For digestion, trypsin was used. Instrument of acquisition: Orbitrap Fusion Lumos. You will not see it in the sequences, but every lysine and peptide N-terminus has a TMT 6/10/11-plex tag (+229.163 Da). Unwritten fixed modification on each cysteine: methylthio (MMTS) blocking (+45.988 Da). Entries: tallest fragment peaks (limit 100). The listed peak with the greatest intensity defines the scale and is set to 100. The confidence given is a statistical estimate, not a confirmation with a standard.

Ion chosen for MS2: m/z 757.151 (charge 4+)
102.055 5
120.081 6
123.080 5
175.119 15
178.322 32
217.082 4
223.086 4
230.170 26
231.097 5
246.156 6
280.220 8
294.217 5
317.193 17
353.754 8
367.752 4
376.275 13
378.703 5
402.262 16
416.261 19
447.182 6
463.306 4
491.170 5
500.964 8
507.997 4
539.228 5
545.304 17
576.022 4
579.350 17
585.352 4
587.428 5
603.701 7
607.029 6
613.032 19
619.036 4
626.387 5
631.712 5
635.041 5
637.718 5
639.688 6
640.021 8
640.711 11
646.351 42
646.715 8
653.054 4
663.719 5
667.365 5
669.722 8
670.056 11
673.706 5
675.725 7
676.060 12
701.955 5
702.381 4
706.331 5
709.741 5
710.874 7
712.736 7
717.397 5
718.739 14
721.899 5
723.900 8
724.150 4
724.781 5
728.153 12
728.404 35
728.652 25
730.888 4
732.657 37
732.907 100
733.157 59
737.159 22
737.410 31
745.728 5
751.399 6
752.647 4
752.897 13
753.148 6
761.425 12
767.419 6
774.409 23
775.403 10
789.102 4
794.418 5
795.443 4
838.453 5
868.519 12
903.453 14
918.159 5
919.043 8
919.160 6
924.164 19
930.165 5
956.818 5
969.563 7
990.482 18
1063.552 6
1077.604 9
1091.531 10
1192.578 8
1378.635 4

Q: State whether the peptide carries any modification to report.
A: Yes, this peptide has phosphorylation on S3.

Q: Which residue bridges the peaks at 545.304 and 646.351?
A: The spacing comes out at 101.047. That corresponds to threonine (T), residue mass 101.048.

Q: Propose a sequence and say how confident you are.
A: KFS(ph)LKEFGETTSEQTEVAAR [very high]

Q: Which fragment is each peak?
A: 102.055: E immonium; 120.081: F immonium; 175.119: y1; 230.170: whole tag; 246.156: y2; 294.217: b1^2; 317.193: y3; 367.752: b2^2; 378.703: y7-H2O^2; 402.262: b3-H3PO4^2; 416.261: y4; 500.964: b6^3; 545.304: y5; 587.428: b1; 646.351: y6; 701.955: b6-H3PO4^2; 732.657: precursor-H3PO4^4; 732.907: precursor-H3PO4^4+i; 733.157: precursor-H3PO4^4+2i; 751.399: b13^3; 752.647: precursor-H2O^4; 752.897: precursor-NH3^4; 753.148: precursor-NH3^4+i; 774.409: y7; 868.519: b9-H3PO4^2; 903.453: y8; 919.043: b10-H3PO4^2; 969.563: b11-H3PO4^2; 990.482: y9; 1077.604: b13-H3PO4^2; 1091.531: y10; 1192.578: y11; 1378.635: y13

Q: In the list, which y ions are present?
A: y1, y2, y3, y4, y5, y6, y7, y8, y9, y10, y11 and y13.

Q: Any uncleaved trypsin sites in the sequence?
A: Cleavage did not occur after K1 and K5; the total is 2.

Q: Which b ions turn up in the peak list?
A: b1, b2, b6 and b13.

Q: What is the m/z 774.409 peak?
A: The identity of the m/z 774.409 peak is y7: the last 7 residues (QTEVAAR), charge 1+.